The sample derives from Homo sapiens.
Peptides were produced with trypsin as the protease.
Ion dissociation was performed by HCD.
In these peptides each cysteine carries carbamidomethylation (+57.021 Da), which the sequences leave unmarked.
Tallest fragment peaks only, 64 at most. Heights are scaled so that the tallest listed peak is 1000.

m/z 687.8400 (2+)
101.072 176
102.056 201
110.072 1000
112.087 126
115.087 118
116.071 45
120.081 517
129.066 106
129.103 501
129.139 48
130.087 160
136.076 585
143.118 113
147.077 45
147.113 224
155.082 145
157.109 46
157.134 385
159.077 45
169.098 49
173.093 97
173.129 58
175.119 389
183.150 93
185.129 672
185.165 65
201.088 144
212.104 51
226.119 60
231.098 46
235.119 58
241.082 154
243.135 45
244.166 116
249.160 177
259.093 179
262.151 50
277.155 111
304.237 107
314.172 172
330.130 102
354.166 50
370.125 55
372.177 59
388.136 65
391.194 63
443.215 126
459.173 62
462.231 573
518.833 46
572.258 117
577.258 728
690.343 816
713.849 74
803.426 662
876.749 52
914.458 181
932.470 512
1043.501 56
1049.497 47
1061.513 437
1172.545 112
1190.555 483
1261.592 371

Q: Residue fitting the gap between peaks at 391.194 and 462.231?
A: The observed gap, 71.037, agrees with the residue mass of alanine (A), 71.037.

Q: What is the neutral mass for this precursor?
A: Computed: 1373.665 Da. Method: (m/z − 1.00728) × 2.

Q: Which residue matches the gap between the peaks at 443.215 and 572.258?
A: The match is glutamate (E): gap 129.043, residue mass 129.043.

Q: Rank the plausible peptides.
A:
1. IAEQ[Deamidated]ELLDASER (almost certain)

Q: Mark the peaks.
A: 175.119 y_1, 391.194 y_3, 462.231 y_4, 577.258 y_5, 690.343 y_6, 803.426 y_7, 932.470 y_8, 1061.513 y_9, 1190.555 y_10, 1261.592 y_11, 185.129 b_2, 314.172 b_3, 443.215 b_4, 572.258 b_5, 157.109 y_1-H2O, 914.458 y_8-H2O, 1043.501 y_9-H2O, 1172.545 y_10-H2O, 157.134 a_2, 159.077 int. AS, 173.093 int. AE-CO, 201.088 int. AE, 231.098 int. EQ[Deamidated]-CO, 241.082 int. EQ[Deamidated]-H2O, 243.135 int. EL, 259.093 int. EQ[Deamidated], 330.130 int. AEQ[Deamidated], 354.166 int. Q[Deamidated]EL-H2O, 370.125 int. EQ[Deamidated]E-H2O, 372.177 int. Q[Deamidated]EL, 388.136 int. EQ[Deamidated]E, 459.173 int. AEQ[Deamidated]E, 102.056 immonium E, 112.087 immonium R-NH3

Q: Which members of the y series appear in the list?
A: y1, y3, y4, y5, y6, y7, y8, y9, y10 and y11.

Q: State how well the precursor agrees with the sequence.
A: Against the calculated m/z of 687.8410, the error is -1.4 ppm.

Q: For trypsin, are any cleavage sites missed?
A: No missed sites.